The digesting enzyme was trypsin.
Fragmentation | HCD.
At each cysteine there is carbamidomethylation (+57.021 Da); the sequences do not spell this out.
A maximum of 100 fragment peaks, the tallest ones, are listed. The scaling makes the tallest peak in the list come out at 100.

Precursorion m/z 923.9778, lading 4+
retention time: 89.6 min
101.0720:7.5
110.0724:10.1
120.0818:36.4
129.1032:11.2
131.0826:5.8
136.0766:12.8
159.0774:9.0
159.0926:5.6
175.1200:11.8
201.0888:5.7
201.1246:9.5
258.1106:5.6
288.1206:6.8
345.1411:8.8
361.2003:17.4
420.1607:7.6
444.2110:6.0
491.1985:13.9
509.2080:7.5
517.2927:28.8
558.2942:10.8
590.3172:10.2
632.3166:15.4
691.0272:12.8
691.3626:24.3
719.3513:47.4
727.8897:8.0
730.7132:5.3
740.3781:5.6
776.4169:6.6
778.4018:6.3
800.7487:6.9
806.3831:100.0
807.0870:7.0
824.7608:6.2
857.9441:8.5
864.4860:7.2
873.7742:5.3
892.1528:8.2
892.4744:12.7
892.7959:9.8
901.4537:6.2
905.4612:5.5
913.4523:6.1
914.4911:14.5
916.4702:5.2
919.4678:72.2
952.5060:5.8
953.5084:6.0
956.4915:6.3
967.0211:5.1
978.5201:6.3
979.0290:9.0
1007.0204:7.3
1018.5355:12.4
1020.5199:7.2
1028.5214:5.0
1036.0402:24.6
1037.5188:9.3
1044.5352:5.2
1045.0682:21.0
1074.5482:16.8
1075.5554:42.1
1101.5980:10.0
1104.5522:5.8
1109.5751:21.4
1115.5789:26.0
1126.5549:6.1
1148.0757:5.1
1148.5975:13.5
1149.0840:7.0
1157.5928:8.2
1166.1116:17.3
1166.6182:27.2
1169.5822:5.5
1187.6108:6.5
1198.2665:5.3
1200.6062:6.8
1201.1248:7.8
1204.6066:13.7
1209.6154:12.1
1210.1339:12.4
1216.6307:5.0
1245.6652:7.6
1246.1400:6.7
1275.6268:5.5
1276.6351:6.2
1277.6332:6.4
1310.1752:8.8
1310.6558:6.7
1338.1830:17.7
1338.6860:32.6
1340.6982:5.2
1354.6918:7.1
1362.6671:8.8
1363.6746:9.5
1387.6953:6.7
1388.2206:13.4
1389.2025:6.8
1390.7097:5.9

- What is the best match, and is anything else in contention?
  1. LTTHKEELYPKNPYLQDFLSAEGVLSSDGVWR | secure

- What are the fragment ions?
  y7 806.3831
y8 919.4678
y6 719.3513
y10 1075.5554
Imm-F 120.0818
b23²⁺ 13C 1338.6860
y4 517.2927
b19²⁺ 13C 1166.6182
b9 1115.5789
b17²⁺ 1036.0402
b17³⁺ 13C 691.3626
b18²⁺ 1109.5751
b23²⁺ 1338.1830
y2 361.2003
b19²⁺ 1166.1116
y5 632.3166
b15²⁺ 914.4911
y11 1204.6066
b17³⁺ 691.0272
Imm-Y 136.0766
y9 1018.5355
b20²⁺ 1209.6154
y1 175.1200
b9²⁺ 558.2942
Imm-H 110.0724
y13 13C 1363.6746
int(LS) 201.1246
b16²⁺ 13C 979.0290
int(SA) 159.0774
y13 1362.6671
int(SAEG) 345.1411
b14²⁺ 857.9441
b19-NH3²⁺ 1157.5928
b12²⁺ 727.8897
b20-NH3²⁺ 1201.1248
Imm-Q 101.0720
b20-H2O²⁺ 1200.6062
int(SAE) 288.1206
b24²⁺ 1387.6953
b13²⁺ 776.4169
y12 13C2 1277.6332
b16²⁺ 978.5201
y8-H2O 901.4537
y12 13C 1276.6351
y29³⁺ 1126.5549
b8 13C 953.5084
int(SA-CO) 131.0826
b8 952.5060
int(AE) 201.0888
Imm-W 159.0926
int(AEG) 258.1106
y12 1275.6268